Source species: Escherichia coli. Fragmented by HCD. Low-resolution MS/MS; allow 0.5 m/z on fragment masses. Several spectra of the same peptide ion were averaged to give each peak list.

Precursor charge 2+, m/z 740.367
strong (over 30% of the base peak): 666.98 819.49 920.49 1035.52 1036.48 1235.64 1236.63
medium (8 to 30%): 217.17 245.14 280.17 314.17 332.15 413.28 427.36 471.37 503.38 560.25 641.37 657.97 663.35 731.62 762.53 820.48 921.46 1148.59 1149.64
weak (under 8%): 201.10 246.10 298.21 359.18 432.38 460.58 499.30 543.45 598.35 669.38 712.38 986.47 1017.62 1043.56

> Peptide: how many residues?
Peptide length = 14 residues.

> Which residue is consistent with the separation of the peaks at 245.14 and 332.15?
A difference of 87.01 is observed; it matches serine (S), residue mass 87.03.

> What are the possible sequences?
{"FPSIDTGVC(+57.02)AASVR": 0.99}

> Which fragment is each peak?
432.38: y(4), 503.38: y(5) +A, 663.35: y(6) +C(+57.02), 762.53: y(7) +V, 819.49: y(8) +G, 920.49: y(9) +T, 1035.52: y(10) +D, 1148.59: y(11) +I, 1235.64: y(12) +S, 666.98: y(13) 2+ +P, 245.14: b(2) +FP, 332.15: b(3) +S, 560.25: b(5) +ID, 1017.62: y(10)-H2O, 657.97: y(13)-H2O 2+, 314.17: b(3)-H2O, 427.36: b(4)-H2O, 217.17: a(2), 731.62: prec-H2O 2+, 820.48: y(8) isotope, 921.46: y(9) isotope, 1036.48: y(10) isotope, 1149.64: y(11) isotope, 1236.63: y(12) isotope

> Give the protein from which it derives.
Thiol peroxidase (tpx, P0A862), residues 53 to 66.

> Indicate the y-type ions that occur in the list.
y4, y5, y6, y7, y8, y9, y10, y11, y12 and y13.